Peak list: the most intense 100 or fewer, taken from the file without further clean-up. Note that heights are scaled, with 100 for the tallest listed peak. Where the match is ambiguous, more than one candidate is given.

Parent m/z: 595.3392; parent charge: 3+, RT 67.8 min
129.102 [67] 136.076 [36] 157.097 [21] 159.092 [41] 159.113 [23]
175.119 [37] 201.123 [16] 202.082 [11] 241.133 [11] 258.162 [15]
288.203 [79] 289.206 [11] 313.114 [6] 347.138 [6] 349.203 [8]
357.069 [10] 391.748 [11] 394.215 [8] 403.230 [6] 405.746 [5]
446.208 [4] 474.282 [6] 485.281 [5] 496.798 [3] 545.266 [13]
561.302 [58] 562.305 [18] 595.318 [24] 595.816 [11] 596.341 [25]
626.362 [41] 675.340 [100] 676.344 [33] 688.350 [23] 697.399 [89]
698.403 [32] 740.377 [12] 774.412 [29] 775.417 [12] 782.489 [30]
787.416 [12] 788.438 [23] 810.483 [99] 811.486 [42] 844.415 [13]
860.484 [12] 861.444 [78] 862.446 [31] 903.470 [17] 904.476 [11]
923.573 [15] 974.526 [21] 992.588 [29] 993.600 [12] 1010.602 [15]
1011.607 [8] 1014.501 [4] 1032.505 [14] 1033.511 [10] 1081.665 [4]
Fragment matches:
- y1, 175.119
- y2, 288.203
- y3, 403.230
- y5, 561.302
- y6, 675.340
- y7, 774.412
- y8, 861.444
- y9, 974.526
- b6, 626.362
- b7, 697.399
- b7^2, 349.203
- b8, 810.483
- b8^2, 405.746
- b9, 923.573
- b10, 1010.602
- y8-NH3, 844.415
- b10-H2O, 992.588
- b10-H2O^2, 496.798
- a8, 782.489
- internal LS, 201.123
- y2 M+1, 289.206
- y5 M+1, 562.305
- y6 M+1, 676.344
- b7 M+1, 698.403
- y7 M+1, 775.417
- b8 M+1, 811.486
- y8 M+1, 862.446
- b10-H2O M+1, 993.600
- b10 M+1, 1011.607
Possible sequences:
  ALRLGDAILSVNGTDLR - high, 99%
Calculated monoisotopic mass: 1782.9952 Da
Precursor error: +0.3 ppm
Matched intensity: 66%
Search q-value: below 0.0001
Taxon: Mus musculus

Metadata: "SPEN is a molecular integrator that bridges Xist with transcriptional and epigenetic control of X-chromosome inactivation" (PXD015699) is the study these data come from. The sample comes from Mus musculus. The sample: material: nuclear extract; extract: GFP-trap immunoprecipitate. The proteins had been digested by trypsin. The instrument was Q Exactive HF-X, and the fragmentation method was HCD.